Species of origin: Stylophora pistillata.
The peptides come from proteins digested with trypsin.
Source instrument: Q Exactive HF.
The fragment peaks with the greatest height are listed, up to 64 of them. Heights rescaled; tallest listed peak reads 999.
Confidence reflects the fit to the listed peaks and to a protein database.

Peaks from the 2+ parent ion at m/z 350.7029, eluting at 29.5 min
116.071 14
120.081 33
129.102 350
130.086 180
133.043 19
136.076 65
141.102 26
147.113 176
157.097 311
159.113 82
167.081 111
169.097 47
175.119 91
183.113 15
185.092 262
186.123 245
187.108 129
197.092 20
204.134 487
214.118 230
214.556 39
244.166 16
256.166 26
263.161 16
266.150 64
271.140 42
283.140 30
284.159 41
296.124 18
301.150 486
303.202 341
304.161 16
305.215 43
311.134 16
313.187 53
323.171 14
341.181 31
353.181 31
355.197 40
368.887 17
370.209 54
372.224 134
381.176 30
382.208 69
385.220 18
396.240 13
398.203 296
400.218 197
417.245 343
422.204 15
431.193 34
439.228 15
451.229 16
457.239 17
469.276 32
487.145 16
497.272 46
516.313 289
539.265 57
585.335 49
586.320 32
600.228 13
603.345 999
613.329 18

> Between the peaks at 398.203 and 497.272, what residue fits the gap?
The match is valine (V): gap 99.069, residue mass 99.068.

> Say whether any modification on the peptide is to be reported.
No modifications to list.

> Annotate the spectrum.
- 147.11: y1
- 204.13: y2
- 303.20: y3
- 417.25: y4
- 516.31: y5
- 603.35: y6
- 185.09: b2
- 284.16: b3
- 398.20: b4
- 497.27: b5
- 129.10: y1-H2O
- 130.09: y1-NH3
- 186.12: y2-H2O
- 187.11: y2-NH3
- 400.22: y4-NH3
- 585.34: y6-H2O
- 586.32: y6-NH3
- 167.08: b2-H2O
- 266.15: b3-H2O
- 381.18: b4-NH3
- 157.10: a2
- 256.17: a3
- 370.21: a4
- 469.28: a5
- 214.12: VN internal
- 271.14: NVG internal
- 283.14: SVN-H2O internal
- 301.15: SVN internal
- 313.19: VNV internal

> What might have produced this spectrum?
PSVNVGK
P(correct): 0.99
Other possibilities: -

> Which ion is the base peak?
The annotation at m/z 603.345 is y6, which stands for the last 6 residues (SVNVGK), charge 1+.

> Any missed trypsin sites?
No, none.

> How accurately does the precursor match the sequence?
By calculation the m/z is 350.7030, which means an error of -0.4 ppm.